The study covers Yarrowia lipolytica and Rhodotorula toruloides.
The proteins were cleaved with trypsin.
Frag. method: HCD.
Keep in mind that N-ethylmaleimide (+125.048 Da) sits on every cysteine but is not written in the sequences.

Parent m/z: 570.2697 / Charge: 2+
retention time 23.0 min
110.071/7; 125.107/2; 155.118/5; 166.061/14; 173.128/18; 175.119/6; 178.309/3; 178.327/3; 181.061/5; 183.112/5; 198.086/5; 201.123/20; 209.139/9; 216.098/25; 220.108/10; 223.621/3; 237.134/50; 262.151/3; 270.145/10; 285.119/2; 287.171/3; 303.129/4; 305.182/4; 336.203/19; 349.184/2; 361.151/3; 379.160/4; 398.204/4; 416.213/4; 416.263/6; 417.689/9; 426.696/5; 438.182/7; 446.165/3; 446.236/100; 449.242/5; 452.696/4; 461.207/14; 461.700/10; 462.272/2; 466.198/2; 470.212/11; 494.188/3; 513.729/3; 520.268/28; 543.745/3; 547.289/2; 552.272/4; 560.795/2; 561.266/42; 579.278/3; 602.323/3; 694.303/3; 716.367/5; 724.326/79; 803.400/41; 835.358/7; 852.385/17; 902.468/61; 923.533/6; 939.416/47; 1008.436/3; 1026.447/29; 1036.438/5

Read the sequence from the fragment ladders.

Precursor (2+) at m/z 570.2697: neutral mass 1138.525 Da.

Reading from the C-terminal end, the y series starts at water plus a proton (19.018):
y1 175.119: +156.101 = R
y2 262.151: +87.032 = S
y3 349.184: +87.033 = S
y4 446.236: +97.052 = P
y5 561.266: +115.030 = D
y6 724.326: +163.060 = Y
y7 852.385: +128.059 = Q
y8 939.416: +87.031 = S
y9 1026.447: +87.031 = S
Delta mass, final y ion to intact peptide (MH+): 113.09 = L/I

Reading from the N-terminal end, the b series starts at a proton (1.007):
b2 201.123: +200.116 = a gap that may be L/I + S, or T + V (this step gives no order)
b4 416.213: +215.090 = a gap that may be N + T, or Q + S (this step gives no order)
b5 579.278: +163.065 = Y
b6 694.303: +115.025 = D

The spectrum is assigned to LSSQYDPSSR, calculated mass 1138.525 Da. The masses do not tell L from I, so that choice is not read from the ladders.

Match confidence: almost certain
Ion assignments: y1 +R at 175.119, y2 +S at 262.151, y3 +S at 349.184, y4 +P at 446.236, y5 +D at 561.266, y6 +Y at 724.326, y7 +Q at 852.385, y7^2 at 426.696, y8 +S at 939.416, y8^2 at 470.212, y9 +S at 1026.447, y9^2 at 513.729, b2 +LS at 201.123, b4 +SQ at 416.213, b5 +Y at 579.278, b6 +D at 694.303, y7-NH3 at 835.358, y7-H2O^2 at 417.689, y8-H2O^2 at 461.207, y8-NH3^2 at 461.700, y9-H2O at 1008.436, b2-H2O at 183.112, b3-H2O at 270.145, b4-H2O at 398.204, a2 at 173.128, internal SQ-H2O at 198.086, internal SQ at 216.098, internal SSQ-H2O at 285.119, internal SSQ at 303.129, internal SQY-H2O at 361.151, internal SQY at 379.160, internal SQYD at 494.188